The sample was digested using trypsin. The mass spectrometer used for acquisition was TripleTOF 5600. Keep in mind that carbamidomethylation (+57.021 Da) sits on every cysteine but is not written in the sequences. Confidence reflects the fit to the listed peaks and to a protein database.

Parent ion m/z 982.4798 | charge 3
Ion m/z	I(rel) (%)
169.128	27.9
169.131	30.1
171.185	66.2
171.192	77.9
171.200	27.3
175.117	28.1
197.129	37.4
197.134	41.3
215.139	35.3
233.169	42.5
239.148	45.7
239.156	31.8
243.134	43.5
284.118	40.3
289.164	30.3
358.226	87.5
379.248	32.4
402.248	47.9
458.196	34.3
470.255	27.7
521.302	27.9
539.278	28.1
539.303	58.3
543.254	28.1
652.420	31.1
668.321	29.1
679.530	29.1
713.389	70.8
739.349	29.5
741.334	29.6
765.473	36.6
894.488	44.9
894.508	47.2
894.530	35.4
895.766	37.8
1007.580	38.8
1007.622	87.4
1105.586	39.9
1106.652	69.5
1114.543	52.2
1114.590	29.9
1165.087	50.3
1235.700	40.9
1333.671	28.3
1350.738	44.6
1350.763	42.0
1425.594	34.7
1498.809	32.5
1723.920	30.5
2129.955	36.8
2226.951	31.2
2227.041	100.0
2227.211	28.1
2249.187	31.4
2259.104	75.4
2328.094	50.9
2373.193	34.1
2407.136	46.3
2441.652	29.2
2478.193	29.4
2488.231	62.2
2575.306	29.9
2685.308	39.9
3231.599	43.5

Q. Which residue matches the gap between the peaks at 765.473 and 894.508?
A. The observed gap, 129.035, agrees with the residue mass of glutamate (E), 129.043.

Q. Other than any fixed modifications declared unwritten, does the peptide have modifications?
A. Negative.

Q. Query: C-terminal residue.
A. Arginine, written R.

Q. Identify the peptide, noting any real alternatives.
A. IFPVCTPDASDSASFDEVLELLHLGGR (confident, 99%)

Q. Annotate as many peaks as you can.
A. 1106.652 is y10, 539.303 is y5, 1114.543 is y21^2+, 1165.087 is y22^2+, 402.248 is y4, 894.508 is y8, 2407.136 is b22, 1350.738 is y12, 233.169 is a2, 1235.700 is y11, 2685.308 is y25, 1007.580 is y9, 895.766 is y25^3+, 765.473 is y7, 289.164 is y3, 175.117 is y1